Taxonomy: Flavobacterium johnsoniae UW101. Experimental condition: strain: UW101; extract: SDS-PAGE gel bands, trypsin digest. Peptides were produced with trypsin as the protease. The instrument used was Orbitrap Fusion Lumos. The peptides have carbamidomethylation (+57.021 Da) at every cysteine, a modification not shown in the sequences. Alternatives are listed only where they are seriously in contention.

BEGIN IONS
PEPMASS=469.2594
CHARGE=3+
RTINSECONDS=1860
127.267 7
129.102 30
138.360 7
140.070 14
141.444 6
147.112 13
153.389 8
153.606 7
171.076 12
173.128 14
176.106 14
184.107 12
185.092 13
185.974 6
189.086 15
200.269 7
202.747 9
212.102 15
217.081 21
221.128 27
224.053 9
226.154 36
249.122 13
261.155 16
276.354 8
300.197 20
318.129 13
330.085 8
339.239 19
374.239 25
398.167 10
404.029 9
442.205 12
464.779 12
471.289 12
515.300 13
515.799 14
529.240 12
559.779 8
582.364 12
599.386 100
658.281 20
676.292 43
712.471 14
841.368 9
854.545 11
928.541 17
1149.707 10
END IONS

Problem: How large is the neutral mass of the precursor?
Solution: 1404.756 Da, found by subtracting 1.00728 from the m/z and multiplying the difference by 3.

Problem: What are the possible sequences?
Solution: QTFTSEIPKINK (0.99)

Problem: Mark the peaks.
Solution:
- 129.102: y1-18
- 147.112: y1
- 212.102: b2-18
- 261.155: y2
- 300.197: y5(2+)
- 318.129: TSE internal
- 339.239: IPK internal
- 374.239: y3
- 464.779: y8(2+)
- 515.300: y9(2+)
- 515.799: y9(2+) isotope
- 582.364: y5-17
- 599.386: y5
- 676.292: b6-18
- 712.471: y6
- 928.541: y8

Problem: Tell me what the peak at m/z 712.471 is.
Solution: The identity of the m/z 712.471 peak is y6: the last 6 residues (IPKINK), charge 1+.

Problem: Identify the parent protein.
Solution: Uncharacterized protein (Fjoh_4774, A5FAJ4), residues 197 to 208.

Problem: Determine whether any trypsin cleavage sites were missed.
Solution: Missed cleavages: 1; C-terminal to K9.

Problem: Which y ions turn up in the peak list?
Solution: y1, y2, y3, y5, y6, y8 and y9.